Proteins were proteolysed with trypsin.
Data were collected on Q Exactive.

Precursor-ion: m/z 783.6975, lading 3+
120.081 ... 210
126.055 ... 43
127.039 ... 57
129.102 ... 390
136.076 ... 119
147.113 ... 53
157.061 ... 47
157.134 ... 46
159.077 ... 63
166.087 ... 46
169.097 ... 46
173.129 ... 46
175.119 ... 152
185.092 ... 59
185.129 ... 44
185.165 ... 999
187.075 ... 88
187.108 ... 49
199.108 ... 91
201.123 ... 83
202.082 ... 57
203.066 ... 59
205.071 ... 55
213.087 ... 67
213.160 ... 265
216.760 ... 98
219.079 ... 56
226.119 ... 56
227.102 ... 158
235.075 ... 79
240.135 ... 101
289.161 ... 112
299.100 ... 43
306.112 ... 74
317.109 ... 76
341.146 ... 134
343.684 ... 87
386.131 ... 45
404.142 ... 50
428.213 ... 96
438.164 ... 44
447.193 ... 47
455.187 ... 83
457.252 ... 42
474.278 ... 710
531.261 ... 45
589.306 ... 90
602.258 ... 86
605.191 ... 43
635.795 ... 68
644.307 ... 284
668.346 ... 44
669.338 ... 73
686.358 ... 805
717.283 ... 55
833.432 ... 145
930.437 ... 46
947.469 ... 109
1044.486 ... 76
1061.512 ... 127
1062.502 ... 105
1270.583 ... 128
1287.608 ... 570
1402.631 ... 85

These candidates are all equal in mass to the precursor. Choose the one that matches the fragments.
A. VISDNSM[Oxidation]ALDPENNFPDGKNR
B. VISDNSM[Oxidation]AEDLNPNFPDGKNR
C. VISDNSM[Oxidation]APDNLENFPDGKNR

A = VISDNSM[Oxidation]ALDPENNFPDGKNR. Matched b and y ions by option: 12 for A, 10 for B and 10 for C.

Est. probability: 99%
Peak identities:
* 120.08 = immonium F
* 157.13 = int AL-CO
* 173.13 = int IS-CO
* 175.12 = y1
* 185.09 = int DP-CO
* 185.13 = int AL
* 185.17 = a2
* 199.11 = int PE-CO
* 201.12 = int IS
* 202.08 = int NS
* 203.07 = int SD
* 213.09 = int DP
* 213.16 = b2
* 219.08 = int M[Oxidation]A
* 227.10 = int PE
* 235.08 = int SM[Oxidation]
* 289.16 = y2
* 299.10 = int SDN-H2O
* 306.11 = int SM[Oxidation]A
* 317.11 = int SDN
* 341.15 = int PEN
* 343.68 = y6^2
* 404.14 = int SDNS
* 447.19 = int M[Oxidation]ALD
* 455.19 = int PENN
* 457.25 = y4-NH3
* 474.28 = y4
* 531.26 = y9^2
* 589.31 = y5
* 602.26 = int PENNF
* 635.80 = y11-NH3^2
* 644.31 = y11^2
* 668.35 = y6-H2O
* 669.34 = y6-NH3
* 686.36 = y6
* 833.43 = y7
* 1061.51 = y9
* 1287.61 = y11